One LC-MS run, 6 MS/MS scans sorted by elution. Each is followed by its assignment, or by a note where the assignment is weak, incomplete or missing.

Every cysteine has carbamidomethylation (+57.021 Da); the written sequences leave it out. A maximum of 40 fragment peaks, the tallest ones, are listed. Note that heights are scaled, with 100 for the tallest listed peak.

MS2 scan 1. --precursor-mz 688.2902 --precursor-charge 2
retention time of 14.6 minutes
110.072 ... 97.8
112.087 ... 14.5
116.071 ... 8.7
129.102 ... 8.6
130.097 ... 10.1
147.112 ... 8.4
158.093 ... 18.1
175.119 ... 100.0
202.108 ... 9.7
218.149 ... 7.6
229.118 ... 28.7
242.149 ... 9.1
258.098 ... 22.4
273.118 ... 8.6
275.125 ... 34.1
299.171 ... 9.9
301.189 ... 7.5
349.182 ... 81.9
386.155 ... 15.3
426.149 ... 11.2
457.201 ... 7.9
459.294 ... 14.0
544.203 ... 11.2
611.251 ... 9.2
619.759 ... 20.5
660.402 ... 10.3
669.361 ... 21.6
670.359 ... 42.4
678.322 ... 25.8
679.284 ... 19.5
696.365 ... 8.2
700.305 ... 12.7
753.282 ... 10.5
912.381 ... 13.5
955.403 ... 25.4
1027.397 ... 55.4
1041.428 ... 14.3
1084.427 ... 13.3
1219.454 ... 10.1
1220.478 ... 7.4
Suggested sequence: HHEAASWADSSR, carrying a sodium ion in place of a proton (+21.982 Da) at an undetermined site - fairly high, 90%
Precursor neutral mass: 1374.566 Da
Assigned peaks: 175.119: y1 +R, 349.182: y3 +SS, 619.759: y11^2, 275.125: b2 +HH, 426.149: b3 +E(na), 1027.397: b9, 158.093: y1-NH3, 1084.427: y10-NH3, 611.251: y11-NH3^2, 679.284: parent-H2O^2, 110.072: Imm-H, 112.087: Imm-R-NH3

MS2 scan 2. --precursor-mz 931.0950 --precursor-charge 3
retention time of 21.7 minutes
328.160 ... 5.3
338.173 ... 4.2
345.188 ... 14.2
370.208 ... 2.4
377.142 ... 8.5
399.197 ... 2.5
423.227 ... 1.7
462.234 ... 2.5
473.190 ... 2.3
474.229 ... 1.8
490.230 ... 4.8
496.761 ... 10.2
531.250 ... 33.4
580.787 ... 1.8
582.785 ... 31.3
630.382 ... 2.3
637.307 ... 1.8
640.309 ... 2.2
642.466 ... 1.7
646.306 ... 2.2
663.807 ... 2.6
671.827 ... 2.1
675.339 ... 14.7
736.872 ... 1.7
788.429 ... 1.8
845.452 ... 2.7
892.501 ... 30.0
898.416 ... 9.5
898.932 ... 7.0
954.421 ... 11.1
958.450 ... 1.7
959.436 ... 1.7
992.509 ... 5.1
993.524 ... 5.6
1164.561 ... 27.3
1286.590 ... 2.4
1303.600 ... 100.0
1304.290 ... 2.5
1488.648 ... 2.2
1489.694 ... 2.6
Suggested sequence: not identified
Precursor neutral mass: 2790.263 Da

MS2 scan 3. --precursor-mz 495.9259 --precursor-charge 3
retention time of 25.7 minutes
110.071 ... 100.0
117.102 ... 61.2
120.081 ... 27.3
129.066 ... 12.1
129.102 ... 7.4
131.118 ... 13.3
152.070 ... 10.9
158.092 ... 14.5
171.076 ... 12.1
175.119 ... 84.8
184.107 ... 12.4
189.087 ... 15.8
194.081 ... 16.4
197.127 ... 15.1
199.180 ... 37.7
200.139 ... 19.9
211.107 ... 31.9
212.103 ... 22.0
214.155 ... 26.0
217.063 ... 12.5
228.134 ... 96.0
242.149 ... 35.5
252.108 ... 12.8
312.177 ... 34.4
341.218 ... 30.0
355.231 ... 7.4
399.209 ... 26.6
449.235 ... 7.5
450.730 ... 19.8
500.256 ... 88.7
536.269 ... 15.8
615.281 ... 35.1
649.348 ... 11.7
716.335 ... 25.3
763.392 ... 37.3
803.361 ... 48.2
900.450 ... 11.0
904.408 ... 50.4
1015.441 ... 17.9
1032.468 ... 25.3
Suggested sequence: VQIIQTSTN(deam)TSHR - high, 99%
Formula: C61H104N20O23; Precursor neutral mass: 1484.756 Da
Assigned peaks: 175.119: y1 +R, 312.177: y2 +H, 399.209: y3 +S, 500.256: y4 +T, 615.281: y5 +N(deam), 716.335: y6 +T, 803.361: y7 +S, 904.408: y8 +T, 1032.468: y9 +Q, 228.134: b2 +VQ, 341.218: b3 +I, 158.092: y1-NH3, 1015.441: y9-NH3, 211.107: b2-NH3, 200.139: a2, 171.076: int TS-H2O, 189.087: int TS, 214.155: int QI-CO, 242.149: int QI, 355.231: int QII, 110.071: Imm-H

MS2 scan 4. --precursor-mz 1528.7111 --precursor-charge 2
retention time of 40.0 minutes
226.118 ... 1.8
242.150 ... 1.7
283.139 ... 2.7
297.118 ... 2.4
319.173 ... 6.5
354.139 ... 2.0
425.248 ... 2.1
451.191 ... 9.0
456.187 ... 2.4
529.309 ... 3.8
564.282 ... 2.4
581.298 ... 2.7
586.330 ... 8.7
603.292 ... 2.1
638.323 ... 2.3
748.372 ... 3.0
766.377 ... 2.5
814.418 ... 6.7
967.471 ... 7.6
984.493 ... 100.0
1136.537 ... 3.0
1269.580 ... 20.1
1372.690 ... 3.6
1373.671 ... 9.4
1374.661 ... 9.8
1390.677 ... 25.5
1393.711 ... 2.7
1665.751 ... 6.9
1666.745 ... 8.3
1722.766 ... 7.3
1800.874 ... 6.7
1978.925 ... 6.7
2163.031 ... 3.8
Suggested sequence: GPQGLQGQQGGAGPTGPP(ox)GEP(ox)GDP(ox)GPMGPIGSR - very low, 35%; alternatively none of these - medium, 65%
Precursor neutral mass: 3055.408 Da
Assigned peaks: 319.173: y3 +GSR, 529.309: y5 +PI, 586.330: y6 +G, 814.418: y8 +PM, 984.493: y10 +P(ox)G, 1269.580: y13 +P(ox)GD, 1665.751: y17, 1722.766: y18 +G, 283.139: b3 +GPQ, 581.298: b6 +GLQ, 638.323: b7 +G, 766.377: b8 +Q, 1136.537: b13, 967.471: y10-NH3, 564.282: b6-NH3, 748.372: b8-H2O, 1373.671: b16-H2O, 1374.661: b16-NH3, 226.118: int PQ, 242.150: int LQ, 456.187: int P(ox)GPMG, 1666.745: y17+i

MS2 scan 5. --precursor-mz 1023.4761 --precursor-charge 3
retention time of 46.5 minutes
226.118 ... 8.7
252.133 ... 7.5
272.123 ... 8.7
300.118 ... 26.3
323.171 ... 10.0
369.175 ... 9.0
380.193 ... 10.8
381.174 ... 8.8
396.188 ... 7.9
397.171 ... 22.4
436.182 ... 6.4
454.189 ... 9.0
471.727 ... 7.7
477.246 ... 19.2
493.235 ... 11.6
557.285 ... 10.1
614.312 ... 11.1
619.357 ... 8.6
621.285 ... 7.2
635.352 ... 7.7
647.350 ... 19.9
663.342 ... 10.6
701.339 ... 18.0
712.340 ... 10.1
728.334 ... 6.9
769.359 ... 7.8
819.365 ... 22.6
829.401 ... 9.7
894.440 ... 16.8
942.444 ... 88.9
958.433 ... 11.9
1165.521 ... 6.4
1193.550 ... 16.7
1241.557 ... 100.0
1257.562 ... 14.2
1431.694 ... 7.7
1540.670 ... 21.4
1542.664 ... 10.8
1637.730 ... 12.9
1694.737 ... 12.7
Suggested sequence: GLP(ox)GPPGAPGPQGFQGPP(ox)GEP(ox)GEP(ox)GASGPMGPR - very low, 20%; alternatively GLPGPPGAP(ox)GPQGFQGPP(ox)GEP(ox)GEP(ox)GASGPMGPR - very low, 10%; alternatively none of these - medium, 70%
Precursor neutral mass: 3067.406 Da
Assigned peaks, assuming the first: 557.285: y5, 614.312: y6 +G, 701.339: y7 +S, 829.401: y9 +GA, 942.444: y10 +P(ox), 471.727: y10^2, 1241.557: y13 +P(ox)GE, 621.285: y13^2, 1540.670: y16 +P(ox)GE, 1637.730: y17 +P, 819.365: y17^2, 1694.737: y18 +G, 663.342: b8, 1431.694: b16, 323.171: b4-H2O, 635.352: a8, 226.118: int PQ, 252.133: int GPP, 300.118: int P(ox)GE, 380.193: int PGPQ, 396.188: int QGPP(ox), 397.171: int PP(ox)GE, 477.246: int PPGAPG

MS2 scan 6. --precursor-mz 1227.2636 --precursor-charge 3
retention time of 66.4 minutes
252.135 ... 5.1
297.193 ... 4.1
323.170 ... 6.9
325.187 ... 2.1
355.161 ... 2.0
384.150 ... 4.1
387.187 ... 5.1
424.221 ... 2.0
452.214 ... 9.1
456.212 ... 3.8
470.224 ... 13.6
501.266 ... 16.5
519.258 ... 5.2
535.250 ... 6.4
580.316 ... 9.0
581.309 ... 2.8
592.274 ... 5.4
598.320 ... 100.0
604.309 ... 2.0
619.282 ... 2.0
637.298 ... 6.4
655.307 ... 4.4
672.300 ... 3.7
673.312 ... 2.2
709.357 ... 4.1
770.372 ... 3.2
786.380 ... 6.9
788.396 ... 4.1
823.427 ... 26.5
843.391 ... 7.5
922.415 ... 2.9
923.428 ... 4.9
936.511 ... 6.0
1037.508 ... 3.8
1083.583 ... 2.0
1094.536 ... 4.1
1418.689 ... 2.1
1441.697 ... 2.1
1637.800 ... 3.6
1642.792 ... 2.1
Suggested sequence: TGDAGPVGPP(ox)GPP(ox)GPPGPPGPPSAGFDFSFLPQPPQEK - very low, 10%; alternatively TGDAGPVGPP(ox)GPPGPP(ox)GPPGPPSAGFDFSFLPQPPQEK - very low, 10%; alternatively TGDAGPVGPP(ox)GPPGPPGPP(ox)GPPSAGFDFSFLPQPPQEK - very low, 10%; alternatively none of these - medium, 70%
Precursor neutral mass: 3678.769 Da
Assigned peaks, assuming the first: 501.266: y4, 598.320: y5 +P, 823.427: y7 +PQ, 936.511: y8 +L, 1083.583: y9 +F, 655.307: b8, 922.415: b11 +PP(ox)G, 387.187: y3-NH3, 580.316: y5-H2O, 709.357: y6-NH3, 384.150: b5-H2O, 637.298: b8-H2O, 252.135: int GPP, 323.170: int PQP, 325.187: int AGPV, 355.161: int PQE, 452.214: int PPQE, 519.258: int PP(ox)GPPG, 535.250: int PP(ox)GPP(ox)G

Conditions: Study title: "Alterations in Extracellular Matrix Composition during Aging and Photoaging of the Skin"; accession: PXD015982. Organism(s): Homo sapiens. The study examines how intrinsic aging and photoaging change the proteomic composition of the human dermal extracellular matrix. Skin from six donors in two groups (likely young and aged) was sampled at the hip, the inner arm (sun-protected) and the forearm (sun-exposed). Each sample was split into sequential cellular, soluble ECM and insoluble ECM fractions, which were analysed separately. The sample: material: skin, forearm (sun-exposed). Peptides were generated by digestion with trypsin. MS/MS acquired on LTQ Orbitrap Velos.